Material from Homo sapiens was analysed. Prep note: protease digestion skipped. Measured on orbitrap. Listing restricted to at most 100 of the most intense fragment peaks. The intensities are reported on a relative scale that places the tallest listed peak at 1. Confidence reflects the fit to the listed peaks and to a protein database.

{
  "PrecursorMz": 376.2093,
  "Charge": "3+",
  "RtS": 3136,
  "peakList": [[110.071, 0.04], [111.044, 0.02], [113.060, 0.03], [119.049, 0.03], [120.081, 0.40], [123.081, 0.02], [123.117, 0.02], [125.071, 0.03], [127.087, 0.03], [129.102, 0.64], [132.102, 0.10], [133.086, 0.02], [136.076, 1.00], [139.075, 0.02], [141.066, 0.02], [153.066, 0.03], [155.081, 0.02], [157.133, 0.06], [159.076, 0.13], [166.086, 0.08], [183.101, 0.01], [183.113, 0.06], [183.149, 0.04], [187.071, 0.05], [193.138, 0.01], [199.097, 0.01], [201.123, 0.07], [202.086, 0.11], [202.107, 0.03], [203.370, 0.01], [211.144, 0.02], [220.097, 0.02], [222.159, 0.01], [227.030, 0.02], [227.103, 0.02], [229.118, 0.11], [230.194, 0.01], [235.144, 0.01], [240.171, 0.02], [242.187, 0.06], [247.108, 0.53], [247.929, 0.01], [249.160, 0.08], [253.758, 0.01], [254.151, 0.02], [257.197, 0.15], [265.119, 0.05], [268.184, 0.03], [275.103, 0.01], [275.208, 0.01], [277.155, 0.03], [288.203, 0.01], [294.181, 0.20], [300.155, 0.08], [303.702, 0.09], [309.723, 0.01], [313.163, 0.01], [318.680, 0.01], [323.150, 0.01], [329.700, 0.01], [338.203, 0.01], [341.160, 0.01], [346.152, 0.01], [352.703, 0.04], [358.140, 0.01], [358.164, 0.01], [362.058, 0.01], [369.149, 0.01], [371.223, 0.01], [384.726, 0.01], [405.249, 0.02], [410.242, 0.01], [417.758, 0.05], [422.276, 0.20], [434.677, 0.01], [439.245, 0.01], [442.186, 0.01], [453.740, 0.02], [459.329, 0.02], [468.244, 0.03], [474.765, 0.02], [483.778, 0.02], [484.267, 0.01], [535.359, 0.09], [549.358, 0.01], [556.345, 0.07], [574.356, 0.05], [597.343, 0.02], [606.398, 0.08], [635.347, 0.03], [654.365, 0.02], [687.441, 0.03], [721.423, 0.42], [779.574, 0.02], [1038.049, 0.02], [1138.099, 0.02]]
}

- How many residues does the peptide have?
  Length: 9 residues.

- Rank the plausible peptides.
  EYLDAIKKF (prob. 0.99)

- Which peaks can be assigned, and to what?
  120.081 [imm(F)], 136.076 [imm(Y)], 159.076 [DA-CO internal], 166.086 [y1], 187.071 [DA internal], 201.123 [LD-CO internal], 229.118 [LD internal], 242.187 [IK internal], 257.197 [KK internal], 265.119 [a2], 268.184 [y4 2+], 275.103 [b2-H2O], 277.155 [y2-NH3], 294.181 [y2], 300.155 [LDA internal], 303.702 [y5 2+], 352.703 [y6-NH3 2+], 405.249 [y3-NH3], 417.758 [y7 2+], 422.276 [y3], 535.359 [y4], 606.398 [y5], 721.423 [y6]

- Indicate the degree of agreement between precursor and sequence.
  The theoretical value, m/z 376.2096, yields a relative error of -0.8 ppm.

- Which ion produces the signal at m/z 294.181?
  The signal at m/z 294.181 corresponds to y2, namely the last 2 residues (KF), charge 1+.

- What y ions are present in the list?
  y1, y2, y3, y4, y5, y6 and y7.